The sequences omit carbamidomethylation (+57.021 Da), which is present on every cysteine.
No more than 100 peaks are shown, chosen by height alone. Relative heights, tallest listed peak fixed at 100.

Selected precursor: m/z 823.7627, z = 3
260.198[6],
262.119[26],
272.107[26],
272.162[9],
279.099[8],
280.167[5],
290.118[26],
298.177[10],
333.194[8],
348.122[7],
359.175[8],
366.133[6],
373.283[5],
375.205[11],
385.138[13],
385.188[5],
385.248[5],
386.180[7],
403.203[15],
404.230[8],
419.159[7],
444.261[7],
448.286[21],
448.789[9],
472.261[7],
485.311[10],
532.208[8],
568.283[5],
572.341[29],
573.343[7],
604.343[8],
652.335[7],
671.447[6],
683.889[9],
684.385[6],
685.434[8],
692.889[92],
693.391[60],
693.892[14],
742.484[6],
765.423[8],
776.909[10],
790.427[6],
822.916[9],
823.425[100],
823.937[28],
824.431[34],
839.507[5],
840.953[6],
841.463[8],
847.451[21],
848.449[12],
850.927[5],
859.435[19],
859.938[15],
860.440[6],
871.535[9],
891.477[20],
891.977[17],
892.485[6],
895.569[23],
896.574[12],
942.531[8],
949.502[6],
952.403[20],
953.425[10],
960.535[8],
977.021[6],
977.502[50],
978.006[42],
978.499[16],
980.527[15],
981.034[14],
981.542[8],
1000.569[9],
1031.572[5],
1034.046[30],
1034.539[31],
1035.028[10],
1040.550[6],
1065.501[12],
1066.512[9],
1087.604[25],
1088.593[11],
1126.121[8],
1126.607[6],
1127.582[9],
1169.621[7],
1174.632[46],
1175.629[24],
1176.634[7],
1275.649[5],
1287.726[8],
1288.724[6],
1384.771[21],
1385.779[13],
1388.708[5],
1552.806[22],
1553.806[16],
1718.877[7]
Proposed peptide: MSALLGN[Deamidated]TKPGASLSFQLYQDVK (prob. 0.98)
Calculated mass: 2468.2621 Da
Share of listed intensity explained: 29%
Backbone bonds with an ion: 12 of 22
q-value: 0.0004
Observed mass: 2468.266 Da
Identified fragments:
a3	262.119
b3-H2O	272.107
int SAL	272.162
b3	290.118
a4	375.205
b4-H2O	385.188
int SALL	385.248
b4	403.203
y5	652.335
y6	765.423
y14²⁺	776.909
y15²⁺	840.953
y16²⁺	891.477
y16²⁺ iso1	891.977
y16²⁺ iso2	892.485
y18²⁺	977.502
y18²⁺ iso1	978.006
y18²⁺ iso2	978.499
y19²⁺	1034.046
y19²⁺ iso1	1034.539
y8	1040.550
y21²⁺	1126.121
y9	1127.582
y22²⁺	1169.621
y14	1552.806
y14 iso1	1553.806

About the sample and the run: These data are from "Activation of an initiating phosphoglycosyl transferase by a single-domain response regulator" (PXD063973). Biological source: Myxococcus xanthus DK 1622. Experimental condition: strain: DK1622 background; material: cells. The proteins had been digested by trypsin. The fragmentation method was HCD, and the measurements were made on Orbitrap Exploris 480.